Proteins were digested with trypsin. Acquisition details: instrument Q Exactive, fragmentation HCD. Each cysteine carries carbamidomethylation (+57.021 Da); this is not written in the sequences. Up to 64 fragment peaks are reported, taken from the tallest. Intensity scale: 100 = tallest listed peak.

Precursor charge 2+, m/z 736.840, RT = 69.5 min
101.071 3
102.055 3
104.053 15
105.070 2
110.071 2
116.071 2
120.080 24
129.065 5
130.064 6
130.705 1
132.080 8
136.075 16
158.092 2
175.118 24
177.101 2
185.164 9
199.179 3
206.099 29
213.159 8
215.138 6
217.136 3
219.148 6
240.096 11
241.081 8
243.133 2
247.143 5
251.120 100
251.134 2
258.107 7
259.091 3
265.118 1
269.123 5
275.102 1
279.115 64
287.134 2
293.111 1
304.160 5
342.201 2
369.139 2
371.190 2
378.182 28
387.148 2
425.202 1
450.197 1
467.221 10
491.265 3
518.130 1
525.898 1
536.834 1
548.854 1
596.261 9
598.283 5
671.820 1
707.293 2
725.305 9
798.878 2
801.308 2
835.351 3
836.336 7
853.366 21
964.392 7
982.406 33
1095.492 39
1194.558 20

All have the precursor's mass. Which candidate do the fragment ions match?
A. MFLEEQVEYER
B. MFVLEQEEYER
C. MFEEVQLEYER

B
Matched b and y fragment ions: 6 for A, 12 for B and 6 for C.

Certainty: 0.99
Annotated peaks:
101.071 immonium Q
102.055 immonium E
104.053 immonium M
120.080 immonium F
136.075 immonium Y
158.092 y_1-NH3
175.118 y_1
185.164 VL-CO internal
213.159 VL internal
215.138 LE-CO internal
219.148 FV-CO internal
240.096 EQ-H2O internal
241.081 EE-H2O internal
243.133 LE internal
247.143 FV internal
251.120 a_2
258.107 EQ internal
259.091 EE internal
265.118 EY-CO internal
275.102 EY-H2O internal
279.115 b_2
287.134 y_2-NH3
293.111 EY internal
304.160 y_2
342.201 VLE internal
369.139 EQE-H2O internal
371.190 LEQ internal
378.182 b_3
387.148 EQE internal
450.197 y_3-NH3
467.221 y_3
491.265 b_4
596.261 y_4
707.293 y_5-H2O
725.305 y_5
835.351 y_6-H2O
836.336 y_6-NH3
853.366 y_6
964.392 y_7-H2O
982.406 y_7
1095.492 y_8
1194.558 y_9